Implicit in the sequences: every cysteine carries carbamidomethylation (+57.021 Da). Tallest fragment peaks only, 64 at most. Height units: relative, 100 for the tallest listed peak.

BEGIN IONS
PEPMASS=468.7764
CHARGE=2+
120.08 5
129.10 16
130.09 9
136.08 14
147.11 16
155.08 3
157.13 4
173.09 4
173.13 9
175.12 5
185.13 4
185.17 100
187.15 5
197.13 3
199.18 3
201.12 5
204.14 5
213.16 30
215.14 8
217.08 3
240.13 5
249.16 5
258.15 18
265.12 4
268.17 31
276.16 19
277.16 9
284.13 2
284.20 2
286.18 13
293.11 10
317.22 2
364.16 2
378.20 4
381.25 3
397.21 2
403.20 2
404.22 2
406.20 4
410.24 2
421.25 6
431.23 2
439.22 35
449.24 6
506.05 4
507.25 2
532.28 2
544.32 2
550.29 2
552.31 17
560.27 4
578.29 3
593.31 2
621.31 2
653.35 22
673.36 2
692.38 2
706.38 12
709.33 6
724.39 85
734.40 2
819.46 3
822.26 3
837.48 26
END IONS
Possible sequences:
#1 VLATLYEK (99%)
PTMs: none; Chemical formula: C44H73N9O13; Explained intensity: 84%; Bonds covered: 7 of 7; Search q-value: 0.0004; Order not shown by the fragments: none
Marked peaks: {"129.10": "y1-H2O", "130.09": "y1-NH3", "136.08": "Imm-Y", "147.11": "y1", "155.08": "int. AT-H2O", "157.13": "int. LA-CO", "173.09": "int. AT", "185.13": "int. LA", "185.17": "a2", "187.15": "int. TL-CO", "197.13": "int. TL-H2O", "213.16": "b2", "215.14": "int. TL", "249.16": "int. LY-CO", "258.15": "y2-H2O", "265.12": "int. YE-CO", "268.17": "int. LAT-H2O", "276.16": "y2", "277.16": "int. LY", "284.20": "b3", "286.18": "int. LAT", "293.11": "int. YE", "378.20": "int. TLY", "406.20": "int. LYE", "410.24": "y7-H2O++", "439.22": "y3", "449.24": "int. ATLY", "507.25": "int. TLYE", "552.31": "y4", "653.35": "y5", "706.38": "y6-H2O", "724.39": "y6", "819.46": "y7-H2O", "837.48": "y7"}

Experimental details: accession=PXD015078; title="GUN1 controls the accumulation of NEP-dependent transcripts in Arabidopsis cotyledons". The sample was obtained from Arabidopsis thaliana. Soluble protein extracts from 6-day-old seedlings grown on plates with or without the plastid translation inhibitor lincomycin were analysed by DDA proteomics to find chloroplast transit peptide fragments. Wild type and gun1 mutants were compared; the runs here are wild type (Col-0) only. Recorded for this sample: strain: Col-0; genotype: wild type; material: seedlings (cotyledons); treatment: none (no lincomycin); time: 6 days after sowing; extract: soluble protein fraction. The proteins underwent trypsin digestion. For these measurements the instrument was Q Exactive.